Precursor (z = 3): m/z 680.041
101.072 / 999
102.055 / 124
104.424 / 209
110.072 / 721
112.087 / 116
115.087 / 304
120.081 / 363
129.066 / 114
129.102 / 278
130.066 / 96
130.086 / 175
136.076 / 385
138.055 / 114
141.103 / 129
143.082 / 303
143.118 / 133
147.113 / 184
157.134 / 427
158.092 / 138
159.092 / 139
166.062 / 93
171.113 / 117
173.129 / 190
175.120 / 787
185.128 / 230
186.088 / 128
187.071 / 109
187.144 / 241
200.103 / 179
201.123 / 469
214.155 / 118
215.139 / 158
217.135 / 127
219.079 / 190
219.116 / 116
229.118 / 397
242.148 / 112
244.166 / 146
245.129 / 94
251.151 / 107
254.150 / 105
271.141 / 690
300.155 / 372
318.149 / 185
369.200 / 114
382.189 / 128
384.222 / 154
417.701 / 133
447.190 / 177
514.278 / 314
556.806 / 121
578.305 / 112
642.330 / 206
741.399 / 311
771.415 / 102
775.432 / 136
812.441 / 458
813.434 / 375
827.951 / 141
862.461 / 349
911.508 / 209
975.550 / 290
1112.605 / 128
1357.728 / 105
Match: AAQLLGQPFHISGHVIHGR
Certainty: firm
Other possibilities: none found
Theoretical neutral mass: 2037.1021 Da
Matched intensity: 41%
Bond coverage: 10 of 18
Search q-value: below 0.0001
Protein's organism: Bordetella bronchiseptica
Peak labels: y1 175.120 | y3 369.200 | y7 775.432 | y8 862.461 | y9 975.550 | y10 1112.605 | y10²⁺ 556.806 | y14²⁺ 771.415 | y15²⁺ 827.951 | b2 143.082 | b3 271.141 | b4 384.222 | y1-NH3 158.092 | a2 115.087 | PFH internal 382.189 | immonium Q 101.072 | immonium H 110.072 | immonium R-NH3 112.087 | immonium F 120.081
Another precursor seems to contribute: DLAM(+15.99)VAVQGPNAR/2 at m/z 679.35, with b2 229.118 | b3 300.155 | b4 447.190 | y6 642.330 | y7 741.399 | y8 812.441 | y9 911.508

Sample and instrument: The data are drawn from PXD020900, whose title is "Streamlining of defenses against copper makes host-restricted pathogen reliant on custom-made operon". Derived from Bordetella bronchiseptica. The study examines how Bordetella species cope with copper excess. Bacteria grown in Stainer-Scholte medium with or without 2 mM CuSO4 were analysed by shotgun proteomics of soluble and insoluble fractions to find copper-induced proteins. Sample details: material: cells; medium: Stainer-Scholte medium. The peptides come from proteins digested with trypsin. Recorded on Q Exactive.